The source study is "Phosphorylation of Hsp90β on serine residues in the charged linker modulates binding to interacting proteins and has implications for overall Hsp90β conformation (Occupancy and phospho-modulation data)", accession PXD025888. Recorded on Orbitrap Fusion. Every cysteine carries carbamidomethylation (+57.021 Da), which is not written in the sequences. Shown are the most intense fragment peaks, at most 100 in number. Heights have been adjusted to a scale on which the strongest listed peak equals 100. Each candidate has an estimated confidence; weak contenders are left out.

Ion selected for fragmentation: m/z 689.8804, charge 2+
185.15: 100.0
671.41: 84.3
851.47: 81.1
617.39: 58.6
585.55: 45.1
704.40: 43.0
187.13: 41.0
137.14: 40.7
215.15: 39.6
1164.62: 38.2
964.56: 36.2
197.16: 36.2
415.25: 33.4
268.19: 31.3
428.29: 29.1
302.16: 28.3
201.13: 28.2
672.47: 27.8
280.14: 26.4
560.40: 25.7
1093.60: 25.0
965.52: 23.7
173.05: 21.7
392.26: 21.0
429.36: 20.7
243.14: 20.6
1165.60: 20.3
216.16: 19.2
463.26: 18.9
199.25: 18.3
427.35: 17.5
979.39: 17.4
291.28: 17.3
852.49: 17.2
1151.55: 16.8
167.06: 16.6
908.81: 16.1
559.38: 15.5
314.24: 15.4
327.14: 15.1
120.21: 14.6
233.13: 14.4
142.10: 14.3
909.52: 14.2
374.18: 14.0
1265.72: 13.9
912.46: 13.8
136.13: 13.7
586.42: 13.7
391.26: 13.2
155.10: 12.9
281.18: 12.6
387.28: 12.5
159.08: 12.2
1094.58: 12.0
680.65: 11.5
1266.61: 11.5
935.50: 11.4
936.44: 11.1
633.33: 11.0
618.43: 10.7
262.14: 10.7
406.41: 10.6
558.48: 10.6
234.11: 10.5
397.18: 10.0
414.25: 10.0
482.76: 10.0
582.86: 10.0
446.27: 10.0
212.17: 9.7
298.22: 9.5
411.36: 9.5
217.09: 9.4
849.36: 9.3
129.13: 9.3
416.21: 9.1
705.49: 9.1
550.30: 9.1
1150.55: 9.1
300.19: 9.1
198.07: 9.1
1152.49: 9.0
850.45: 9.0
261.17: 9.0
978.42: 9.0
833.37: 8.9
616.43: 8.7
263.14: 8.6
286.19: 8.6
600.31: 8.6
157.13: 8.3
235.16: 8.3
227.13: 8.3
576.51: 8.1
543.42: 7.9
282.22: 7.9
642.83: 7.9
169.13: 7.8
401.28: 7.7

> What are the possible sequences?
ITAEIFSPNDK[+8.0142]K[+8.0142]
Assignment confidence: 0.99

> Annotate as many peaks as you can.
[(617.39, "y5"), (704.40, "y6"), (851.47, "y7"), (964.56, "y8"), (482.76, "y8++"), (1093.60, "y9"), (1164.62, "y10"), (1265.72, "y11"), (633.33, "y11++"), (215.15, "b2"), (286.19, "b3")]

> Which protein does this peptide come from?
Oxysterol-binding protein-related protein 9 (OSBPL9, Q96SU4), residues 605 to 616.